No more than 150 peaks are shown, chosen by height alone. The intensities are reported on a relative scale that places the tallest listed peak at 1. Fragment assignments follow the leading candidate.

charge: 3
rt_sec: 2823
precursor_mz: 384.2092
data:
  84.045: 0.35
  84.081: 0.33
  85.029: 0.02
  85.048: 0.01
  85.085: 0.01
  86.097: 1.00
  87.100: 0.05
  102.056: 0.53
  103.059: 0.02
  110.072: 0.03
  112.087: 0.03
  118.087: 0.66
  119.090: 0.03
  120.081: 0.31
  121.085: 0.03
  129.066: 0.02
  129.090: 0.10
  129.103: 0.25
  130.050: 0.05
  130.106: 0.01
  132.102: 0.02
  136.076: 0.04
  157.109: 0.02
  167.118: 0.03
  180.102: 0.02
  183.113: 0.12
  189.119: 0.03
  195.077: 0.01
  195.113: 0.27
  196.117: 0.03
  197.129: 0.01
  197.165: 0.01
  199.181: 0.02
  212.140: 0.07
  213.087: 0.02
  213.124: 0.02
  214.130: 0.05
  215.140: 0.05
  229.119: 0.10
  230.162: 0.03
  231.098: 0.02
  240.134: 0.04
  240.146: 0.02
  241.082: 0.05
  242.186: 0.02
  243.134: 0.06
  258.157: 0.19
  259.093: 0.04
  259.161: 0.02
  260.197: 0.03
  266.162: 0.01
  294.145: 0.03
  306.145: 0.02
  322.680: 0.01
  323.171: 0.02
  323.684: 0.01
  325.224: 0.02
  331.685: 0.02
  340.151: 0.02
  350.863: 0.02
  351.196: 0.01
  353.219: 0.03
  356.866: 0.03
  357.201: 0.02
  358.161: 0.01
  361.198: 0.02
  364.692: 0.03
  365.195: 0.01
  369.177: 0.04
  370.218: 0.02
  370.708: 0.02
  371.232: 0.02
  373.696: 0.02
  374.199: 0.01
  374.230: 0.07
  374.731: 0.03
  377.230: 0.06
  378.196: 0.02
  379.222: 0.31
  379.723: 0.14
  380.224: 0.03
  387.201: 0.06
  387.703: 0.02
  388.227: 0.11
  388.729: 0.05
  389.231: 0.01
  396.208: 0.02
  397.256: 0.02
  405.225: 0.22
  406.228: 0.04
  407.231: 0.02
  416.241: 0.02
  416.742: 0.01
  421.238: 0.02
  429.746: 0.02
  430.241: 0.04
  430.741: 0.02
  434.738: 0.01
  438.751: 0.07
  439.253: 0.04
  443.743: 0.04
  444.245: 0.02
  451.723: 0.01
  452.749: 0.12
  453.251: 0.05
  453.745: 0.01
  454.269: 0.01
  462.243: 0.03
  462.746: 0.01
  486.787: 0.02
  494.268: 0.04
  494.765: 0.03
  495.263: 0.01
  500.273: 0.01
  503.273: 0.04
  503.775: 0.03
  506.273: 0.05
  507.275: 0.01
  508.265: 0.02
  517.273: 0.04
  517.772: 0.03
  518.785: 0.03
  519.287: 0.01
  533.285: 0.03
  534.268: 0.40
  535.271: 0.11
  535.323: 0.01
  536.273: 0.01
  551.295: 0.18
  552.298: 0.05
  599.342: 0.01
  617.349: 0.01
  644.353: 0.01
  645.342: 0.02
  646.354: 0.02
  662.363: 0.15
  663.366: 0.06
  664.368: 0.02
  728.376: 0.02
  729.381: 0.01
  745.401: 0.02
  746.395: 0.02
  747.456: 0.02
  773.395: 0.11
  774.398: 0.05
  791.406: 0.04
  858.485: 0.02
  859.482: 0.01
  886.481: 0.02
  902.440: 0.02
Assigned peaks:
118.09  y_1 +V
617.35  y_5
746.40  y_6 +E
258.16  b_2 +RT
405.23  b_3 +F
534.27  b_4 +E
662.36  b_5 +K
331.69  b_5++
388.23  b_6++ +I
452.75  b_7++ +E
517.27  b_8++ +E
229.12  y_2-H2O
358.16  y_3-H2O
599.34  y_5-H2O
364.69  y_6-H2O++
240.15  b_2-H2O
644.35  b_5-H2O
645.34  b_5-NH3
322.68  b_5-H2O++
323.17  b_5-NH3++
379.22  b_6-H2O++
886.48  b_7-H2O
443.74  b_7-H2O++
508.27  b_8-H2O++
230.16  a_2
377.23  a_3
506.27  a_4
215.14  internal IE-CO
231.10  internal EE-CO
241.08  internal EE-H2O
242.19  internal KI
243.13  internal IE
259.09  internal EE
353.22  internal EKI-H2O
371.23  internal EKI
500.27  internal EKIE
84.05  Imm-E-H2O
84.08  Imm-K-NH3
86.10  Imm-L/I
102.06  Imm-E
112.09  Imm-R-NH3
120.08  Imm-F
85.05  Imm-E-H2O M+1
85.09  Imm-K-NH3 M+1
87.10  Imm-L/I M+1
103.06  Imm-E M+1
119.09  y_1 M+1
121.09  Imm-F M+1
259.16  b_2 M+1
365.20  y_6-H2O++ M+1
379.72  b_6-H2O++ M+1
380.22  b_6-H2O++ M+2
388.73  b_6++ M+1
389.23  b_6++ M+2
406.23  b_3 M+1
407.23  b_3 M+2
444.25  b_7-H2O++ M+1
453.25  b_7++ M+1
507.28  a_4 M+1
517.77  b_8++ M+1
535.27  b_4 M+1
536.27  b_4 M+2
663.37  b_5 M+1
664.37  b_5 M+2
Candidate peptides:
- RTFEKIEEV (99%)
PTMs: none; Formula: C51H83N13O17; Monoisotopic mass: 1149.6030 Da; Matched intensity: 67%; Bonds covered: 7 of 8; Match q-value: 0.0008; Source protein: DNA ligase 1 (LIG1, P18858); Residues: 294-302; Species: Homo sapiens; Order taken from the database: R1-T2

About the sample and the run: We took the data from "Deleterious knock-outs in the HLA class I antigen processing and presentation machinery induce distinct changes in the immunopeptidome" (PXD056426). The sample originates from Homo sapiens. Recorded for this sample: strain: HAP1; material: cultured cells; extract: HLA class I immunopeptides (W6/32 immunoprecipitation). No digest: the peptides were measured without adding a protease. Instrument: Q Exactive HF, HCD.